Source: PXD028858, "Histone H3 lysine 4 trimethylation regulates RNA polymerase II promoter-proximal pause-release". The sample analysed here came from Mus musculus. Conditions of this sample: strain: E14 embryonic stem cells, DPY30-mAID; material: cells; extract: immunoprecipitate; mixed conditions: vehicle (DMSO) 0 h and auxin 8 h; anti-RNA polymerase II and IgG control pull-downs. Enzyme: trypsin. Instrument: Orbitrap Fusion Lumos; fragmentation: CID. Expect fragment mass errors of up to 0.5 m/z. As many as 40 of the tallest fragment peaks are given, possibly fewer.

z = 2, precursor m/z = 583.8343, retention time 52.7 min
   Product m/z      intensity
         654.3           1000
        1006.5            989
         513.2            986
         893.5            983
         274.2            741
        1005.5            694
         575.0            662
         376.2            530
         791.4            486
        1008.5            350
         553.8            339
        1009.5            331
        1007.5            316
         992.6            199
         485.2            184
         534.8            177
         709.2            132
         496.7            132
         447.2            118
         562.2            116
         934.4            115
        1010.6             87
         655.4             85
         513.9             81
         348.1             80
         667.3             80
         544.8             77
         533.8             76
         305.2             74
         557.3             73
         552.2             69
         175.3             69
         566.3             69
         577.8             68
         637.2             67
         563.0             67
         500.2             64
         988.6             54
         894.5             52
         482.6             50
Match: (tmtpro)-AHPGPEVR
Confidence in the match: 99%
Modifications: a TMTpro tag on the N-terminus | Chemical formula: C45[13C]7H84N14[15N]2O14 | Monoisotopic mass: 1165.6528 Da | Bonds covered: 6 of 7 | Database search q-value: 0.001 | From protein: RNA polymerase II subunit A C-terminal domain phosphatase (Ctdp1, Q7TSG2) | Neutral mass: 1165.654 Da | Order taken from the database: P5-E6
Peak annotations: 175.3 is y1+, 274.2 is y2+, 348.1 is a1+, 376.2 is b1+, 447.2 is b6++, 485.2 is a2+, 496.7 is b7++, 500.2 is y4+, 513.2 is b2+, 557.3 is y5+, 575.0 is parent-H2O++, 637.2 is y6-NH3+, 654.3 is y6+, 655.4 is y6+ 13C, 667.3 is b4+, 791.4 is y7+, 893.5 is b6+, 894.5 is b6+ 13C, 992.6 is b7+